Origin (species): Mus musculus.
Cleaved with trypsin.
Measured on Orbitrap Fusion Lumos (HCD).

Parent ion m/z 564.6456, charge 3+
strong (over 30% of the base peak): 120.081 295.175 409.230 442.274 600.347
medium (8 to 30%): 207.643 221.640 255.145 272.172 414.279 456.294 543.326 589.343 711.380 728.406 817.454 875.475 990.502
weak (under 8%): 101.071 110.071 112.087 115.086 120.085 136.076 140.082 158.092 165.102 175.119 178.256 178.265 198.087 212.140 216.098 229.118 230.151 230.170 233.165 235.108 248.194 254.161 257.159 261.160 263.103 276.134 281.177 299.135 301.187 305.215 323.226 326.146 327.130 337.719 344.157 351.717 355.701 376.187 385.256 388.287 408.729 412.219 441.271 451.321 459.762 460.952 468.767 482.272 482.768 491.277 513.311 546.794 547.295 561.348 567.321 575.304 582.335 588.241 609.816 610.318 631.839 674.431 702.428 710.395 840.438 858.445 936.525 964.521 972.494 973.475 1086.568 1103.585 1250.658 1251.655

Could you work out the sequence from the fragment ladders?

The neutral mass of the precursor (m/z 564.6456, 3+) is 1690.915 Da.

The y ladder begins at 19.018 (water plus a proton) and is read from the C-terminus:
y1 175.119: +156.101 = R
y2 272.172: +97.053 = P
y3 385.256: +113.084 = L/I
y4 456.294: +71.038 = A
y5 543.326: +87.032 = S
y6 600.347: +57.021 = G
y7 728.406: +128.059 = Q
y8 875.475: +147.069 = F
y9 990.502: +115.027 = D
y10 1103.585: +113.083 = L/I
y11 1250.658: +147.073 = F
The whole peptide (MH+) lies 441.26 above the last y ion, matching H with the terminal +304.21

b series, N-terminal residue first, counted from a proton (1.007):
b1 442.274: +441.267 = H with the terminal +304.21
b2 589.343: +147.069 = F
b3 702.428: +113.085 = L/I
b4 817.454: +115.026 = D
b5 964.521: +147.067 = F

Sequence matched: [+304.2071]-HFLDFQGSAIPR (theoretical mass 1690.912 Da). The ladders do not distinguish L from I.

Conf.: 0.99
Fragment matches: 442.27 b1 | 120.08 imm(F) | 409.23 b4++ | 600.35 y6 | 295.18 b2++ | 589.34 b2 | 221.64 b1++ | 728.41 y7 | 272.17 y2 | 990.50 y9 | 255.15 y2-NH3 | 817.45 b4 | 875.48 y8 | 414.28 a1 | 711.38 y7-NH3 | 543.33 y5 | 456.29 y4 | 305.22 tag ion | 351.72 b3++ | 175.12 y1 | 561.35 a2 | 235.11 internal-DF-CO | 973.48 y9-NH3 | 702.43 b3 | 376.19 internal-FLD | 385.26 y3 | 233.17 internal-FL-CO | 1103.59 y10 | 355.70 y7-H2O++ | 110.07 imm(H) | 710.40 y7-H2O | 276.13 internal-FQ | 101.07 imm(Q) | 198.09 internal-GSA-H2O | 261.16 internal-FL | 482.77 b5++ | 964.52 b5 | 547.30 b6++ M+1 | 582.34 y6-H2O | 546.79 b6++ | 216.10 internal-GSA | 229.12 internal-LD | 263.10 internal-DF | 972.49 y9-H2O | 158.09 y1-NH3 | 575.30 b7++ | 858.45 y8-NH3 | 936.53 a5 | 1251.66 y11 M+1 | 1086.57 y10-NH3 | 674.43 a3 | 609.82 b8-H2O++ | 1250.66 y11 | 344.16 internal-QGSA | 112.09 imm(R-NH3) | 254.16 y2-H2O